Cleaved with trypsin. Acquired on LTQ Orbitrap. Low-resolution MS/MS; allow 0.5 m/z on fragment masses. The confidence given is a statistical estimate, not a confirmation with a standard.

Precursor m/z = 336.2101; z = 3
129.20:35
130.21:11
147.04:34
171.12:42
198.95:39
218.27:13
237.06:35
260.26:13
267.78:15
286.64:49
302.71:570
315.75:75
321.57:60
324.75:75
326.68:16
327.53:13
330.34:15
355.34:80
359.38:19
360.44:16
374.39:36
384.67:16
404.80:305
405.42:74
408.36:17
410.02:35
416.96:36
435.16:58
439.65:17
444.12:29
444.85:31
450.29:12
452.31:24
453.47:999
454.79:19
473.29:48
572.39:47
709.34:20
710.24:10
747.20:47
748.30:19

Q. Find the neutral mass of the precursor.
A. Result 1005.608 Da; calc: (m/z − 1.00728) × 3.

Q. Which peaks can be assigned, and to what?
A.
ion	m/z
y1 +K	147.04
y4 +NVI	473.29
y5 +V	572.39
y5^2+	286.64
y6^2+ +H	355.34
y7^2+ +V	404.80
y8^2+ +P	453.47
y8^3+	302.71
b2 +TP	198.95
b4 +VH	435.16
b6^2+ +VN	324.75
b7 +V	747.20
b7^2+	374.39
b6-H2O^2+	315.75
a2	171.12
b7 13C	748.30

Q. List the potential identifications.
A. TPVHVNVIK [99%]